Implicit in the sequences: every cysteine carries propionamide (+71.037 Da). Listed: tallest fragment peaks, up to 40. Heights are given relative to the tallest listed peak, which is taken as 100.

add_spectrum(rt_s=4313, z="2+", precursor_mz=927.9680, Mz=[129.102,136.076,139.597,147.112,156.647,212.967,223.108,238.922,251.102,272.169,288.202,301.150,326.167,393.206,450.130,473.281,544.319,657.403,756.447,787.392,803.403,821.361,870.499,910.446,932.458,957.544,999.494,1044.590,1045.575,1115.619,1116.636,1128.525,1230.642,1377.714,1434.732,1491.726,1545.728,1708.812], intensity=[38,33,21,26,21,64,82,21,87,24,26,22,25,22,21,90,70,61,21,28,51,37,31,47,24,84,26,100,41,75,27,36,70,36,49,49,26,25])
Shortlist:
- SYLGGFDASSNVLAGQLR (0.99)
Monoisotopic mass: 1853.9272 Da
Error: -3.1 ppm
Intensity explained: 48%
Backbone bonds with an ion: 10 of 17
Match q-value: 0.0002
Termini: one end was not made by the enzyme
Fragment matches: Y immonium = 136.08, a2 = 223.11, b2 = 251.10, y2 = 288.20, int SNV = 301.15, y4 = 473.28, y5 = 544.32, y6 = 657.40, y9 = 957.54, y11 = 1115.62, y12 = 1230.64, y13 = 1377.71, y14 = 1434.73

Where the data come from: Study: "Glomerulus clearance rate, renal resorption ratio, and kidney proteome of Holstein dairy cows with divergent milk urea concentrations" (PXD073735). Sample origin: Bos taurus. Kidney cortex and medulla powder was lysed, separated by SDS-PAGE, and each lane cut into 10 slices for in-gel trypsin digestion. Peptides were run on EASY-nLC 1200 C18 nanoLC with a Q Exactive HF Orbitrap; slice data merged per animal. Conditions of this sample: strain: German Holstein; material: kidney cortex and medulla; medium: total mixed ration, 15% crude protein. The peptides come from proteins digested with trypsin. Measurements were performed with Q Exactive HF as the instrument.